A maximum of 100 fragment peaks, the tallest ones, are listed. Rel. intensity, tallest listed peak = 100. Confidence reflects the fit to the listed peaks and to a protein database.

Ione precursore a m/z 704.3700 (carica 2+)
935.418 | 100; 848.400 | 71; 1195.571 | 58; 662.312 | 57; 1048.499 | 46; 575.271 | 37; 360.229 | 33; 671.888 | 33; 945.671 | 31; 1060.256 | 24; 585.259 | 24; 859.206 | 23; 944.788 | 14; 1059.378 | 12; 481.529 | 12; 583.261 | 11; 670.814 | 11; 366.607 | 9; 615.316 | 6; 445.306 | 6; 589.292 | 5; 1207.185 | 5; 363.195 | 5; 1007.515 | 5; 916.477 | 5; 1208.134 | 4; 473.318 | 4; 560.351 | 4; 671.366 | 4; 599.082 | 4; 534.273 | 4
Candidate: LVFLSWSPDTSR
Confidence: very strong
PTMs: none
Chemical formula: C65H98N16O19
Precursor error: +4.3 ppm
Backbone bonds with an ion: 7 of 11
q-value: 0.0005
Protein: ADF-H domain-containing protein (P43SY_007558, A0AAD5M5V9)
Location: 86-97
Neutral mass: 1406.725 Da
What each peak is:
  363.195 y3
  575.271 y5
  662.312 y6
  848.400 y7
  935.418 y8
  1048.499 y9
  1195.571 y10
  360.229 b3
  473.318 b4
  560.351 b5
  589.292 y10-H2O++
  534.273 int. FLSW

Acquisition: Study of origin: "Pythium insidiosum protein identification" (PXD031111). Sample species: Pythium sp. PV So7. Cell-free culture filtrate from Sabouraud dextrose broth cultures (7 days), concentrated, separated by SDS-PAGE, gel lanes cut and in-gel trypsin digested; nano-LC C18 (45 min gradient), micrOTOF-Q II data-dependent MS/MS; Mascot search against the Pi-S genome. Recorded for this sample: strain: Pi-S; material: cell-free culture filtrate; medium: Sabouraud dextrose broth; time: 7 days; treatment: 37 °C (body temperature). Proteins were proteolysed with trypsin. Data were collected on Bruker Daltonics micrOTOF series.